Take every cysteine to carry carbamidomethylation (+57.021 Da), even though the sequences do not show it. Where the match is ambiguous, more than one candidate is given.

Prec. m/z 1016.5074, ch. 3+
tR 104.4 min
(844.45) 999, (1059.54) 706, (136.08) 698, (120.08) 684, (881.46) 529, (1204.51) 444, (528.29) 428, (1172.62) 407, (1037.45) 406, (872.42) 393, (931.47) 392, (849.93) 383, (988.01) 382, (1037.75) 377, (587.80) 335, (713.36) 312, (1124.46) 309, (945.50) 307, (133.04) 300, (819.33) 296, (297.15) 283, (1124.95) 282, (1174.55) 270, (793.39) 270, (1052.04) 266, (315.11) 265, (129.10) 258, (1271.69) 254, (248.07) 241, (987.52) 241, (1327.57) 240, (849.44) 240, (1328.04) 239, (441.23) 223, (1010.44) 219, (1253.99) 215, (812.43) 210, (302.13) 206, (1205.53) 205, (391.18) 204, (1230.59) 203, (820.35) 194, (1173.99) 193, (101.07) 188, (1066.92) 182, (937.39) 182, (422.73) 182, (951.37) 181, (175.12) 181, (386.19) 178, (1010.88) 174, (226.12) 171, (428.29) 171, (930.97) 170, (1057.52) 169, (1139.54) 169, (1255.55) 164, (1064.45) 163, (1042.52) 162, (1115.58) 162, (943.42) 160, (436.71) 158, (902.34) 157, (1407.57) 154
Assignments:
* 175.12 = y1 +R
* 844.45 = y7
* 422.73 = y7++
* 945.50 = y8 +T
* 1059.54 = y9 +N
* 1172.62 = y10 +I
* 1271.69 = y11 +V
* 881.46 = y23+++
* 951.37 = b8
* 1064.45 = b9 +L
* 1042.52 = y9-NH3
* 386.19 = internal PKC
* 441.23 = internal PLTE
* 713.36 = internal PKCDVI
* 101.07 = imm(Q)
* 120.08 = imm(F)
* 133.04 = imm(C(cam))
What it could be:
#1 FEEDLDAMLPKCDVIVINTPLTEQTR [0.90]
Chemical formula: C132H215N33O45S2; Theoretical neutral mass: 3046.4991 Da; Precursor mass error: +0.4 ppm; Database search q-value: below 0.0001

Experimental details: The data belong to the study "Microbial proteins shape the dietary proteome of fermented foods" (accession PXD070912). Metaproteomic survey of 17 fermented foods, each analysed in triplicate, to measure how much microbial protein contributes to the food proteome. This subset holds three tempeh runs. The sample: material: tempeh; extract: SDS lysate, S-Trap tryptic peptides. Proteins were subjected to digestion with trypsin. Measured on Orbitrap Exploris 480 (HCD).